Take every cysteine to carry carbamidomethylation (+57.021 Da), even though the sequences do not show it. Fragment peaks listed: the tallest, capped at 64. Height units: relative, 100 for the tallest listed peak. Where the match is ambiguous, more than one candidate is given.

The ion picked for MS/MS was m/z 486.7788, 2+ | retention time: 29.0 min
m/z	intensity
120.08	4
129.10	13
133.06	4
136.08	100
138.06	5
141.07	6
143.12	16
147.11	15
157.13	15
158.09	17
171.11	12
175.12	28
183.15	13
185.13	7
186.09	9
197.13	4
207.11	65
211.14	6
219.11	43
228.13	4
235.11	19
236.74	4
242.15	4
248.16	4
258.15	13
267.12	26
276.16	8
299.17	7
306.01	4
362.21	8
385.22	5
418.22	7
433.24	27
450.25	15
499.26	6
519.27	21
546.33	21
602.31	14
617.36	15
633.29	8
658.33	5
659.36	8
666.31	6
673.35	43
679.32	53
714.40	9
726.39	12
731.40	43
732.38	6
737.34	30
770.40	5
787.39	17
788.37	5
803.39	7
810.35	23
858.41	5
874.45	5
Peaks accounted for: 147.11: y1 +K | 248.16: y2 +T | 362.21: y3 +N | 433.24: y4 +A | 546.33: y5 +L | 617.36: y6 +A | 731.40: y7 +N | 242.15: b3 +AGI | 129.10: y1-H2O
ID: AGINALANTK, very strong
Molecular formula: C41H73N13O14
Matched intensity: 17%
Cleavages seen: 7 of 9
Stretches of unproven order: A1-I3

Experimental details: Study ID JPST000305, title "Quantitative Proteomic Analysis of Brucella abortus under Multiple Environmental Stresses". Sample source (organism): Brucella abortus. Recorded for this sample: strain: 104-M; material: cells. Digestion protease: trypsin. Acquisition was done on Q Exactive.